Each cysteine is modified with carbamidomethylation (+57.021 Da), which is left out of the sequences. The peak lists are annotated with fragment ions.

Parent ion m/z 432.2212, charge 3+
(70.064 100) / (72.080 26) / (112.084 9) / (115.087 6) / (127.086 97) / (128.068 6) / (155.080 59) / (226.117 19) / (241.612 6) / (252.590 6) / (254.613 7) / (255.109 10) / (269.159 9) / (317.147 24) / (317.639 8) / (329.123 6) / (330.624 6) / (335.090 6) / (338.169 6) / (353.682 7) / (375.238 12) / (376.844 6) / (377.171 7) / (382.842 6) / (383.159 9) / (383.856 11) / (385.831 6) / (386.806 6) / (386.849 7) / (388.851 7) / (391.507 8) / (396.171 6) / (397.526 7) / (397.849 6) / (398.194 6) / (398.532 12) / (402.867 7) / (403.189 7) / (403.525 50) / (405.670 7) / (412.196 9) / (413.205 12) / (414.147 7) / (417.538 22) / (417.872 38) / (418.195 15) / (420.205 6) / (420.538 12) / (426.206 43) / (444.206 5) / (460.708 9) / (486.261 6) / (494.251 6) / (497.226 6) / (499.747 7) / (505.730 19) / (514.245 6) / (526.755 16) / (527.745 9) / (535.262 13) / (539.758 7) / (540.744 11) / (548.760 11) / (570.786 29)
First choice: no peptide assigned
Observed mass: 1293.642 Da

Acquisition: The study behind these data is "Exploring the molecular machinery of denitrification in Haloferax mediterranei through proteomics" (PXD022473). Taxonomy: Haloferax mediterranei ATCC 33500. Conditions of this sample: strain: R-4 (ATCC 33500); material: membrane fraction (detergent micelles); genotype: wild type; treatment: anaerobic with 50 mM nitrate (denitrifying); time: 6 days anaerobic incubation; medium: 20% salt water with 0.5% yeast extract; extract: Triton X-100 solubilised membrane proteins; method: reversed-phase peptide LC, positive ESI QTOF, Auto MS/MS. Protease used: trypsin. Note that fragmentation was by CID.